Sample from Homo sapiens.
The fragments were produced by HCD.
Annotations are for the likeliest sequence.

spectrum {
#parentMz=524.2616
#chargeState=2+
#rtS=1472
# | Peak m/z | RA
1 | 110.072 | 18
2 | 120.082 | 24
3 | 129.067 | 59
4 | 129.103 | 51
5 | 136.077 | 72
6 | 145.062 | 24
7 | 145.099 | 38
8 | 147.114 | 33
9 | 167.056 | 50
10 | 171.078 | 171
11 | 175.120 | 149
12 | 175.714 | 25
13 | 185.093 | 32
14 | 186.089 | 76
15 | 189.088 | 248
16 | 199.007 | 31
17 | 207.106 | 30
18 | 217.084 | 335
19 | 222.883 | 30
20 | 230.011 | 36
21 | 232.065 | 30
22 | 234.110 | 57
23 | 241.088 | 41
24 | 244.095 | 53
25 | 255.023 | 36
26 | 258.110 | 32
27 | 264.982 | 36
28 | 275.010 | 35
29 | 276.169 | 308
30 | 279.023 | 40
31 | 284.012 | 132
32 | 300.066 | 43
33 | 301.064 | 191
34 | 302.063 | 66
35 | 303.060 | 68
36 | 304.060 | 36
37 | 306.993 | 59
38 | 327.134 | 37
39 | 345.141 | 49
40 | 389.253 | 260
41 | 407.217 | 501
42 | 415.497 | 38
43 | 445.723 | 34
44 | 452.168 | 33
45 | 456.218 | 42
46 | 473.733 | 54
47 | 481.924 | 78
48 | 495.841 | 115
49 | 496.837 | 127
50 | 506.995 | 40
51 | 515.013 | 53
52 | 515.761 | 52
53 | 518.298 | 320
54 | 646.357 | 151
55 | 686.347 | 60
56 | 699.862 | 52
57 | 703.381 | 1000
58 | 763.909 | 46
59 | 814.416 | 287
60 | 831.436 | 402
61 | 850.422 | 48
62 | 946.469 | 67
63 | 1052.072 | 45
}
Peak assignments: 175.120: y1; 186.089: internal QG; 189.088: a2; 217.084: b2; 244.095: internal DQ; 258.110: internal QE; 276.169: y2; 327.134: b3-H2O; 345.141: b3; 389.253: y3; 407.217: y7-H2O^2; 473.733: y8^2; 518.298: y4; 646.357: y5; 686.347: y6-NH3; 703.381: y6; 814.416: y7-NH3; 831.436: y7; 946.469: y8
Best match: TDQGQELTR
Certainty: confident
Chemical formula: C41H70N14O18
Monoisotopic mass: 1046.4993 Da
Precursor mass error: +9.0 ppm
Bonds covered: 8 of 8
Species: Homo sapiens
Observed mass: 1046.509 Da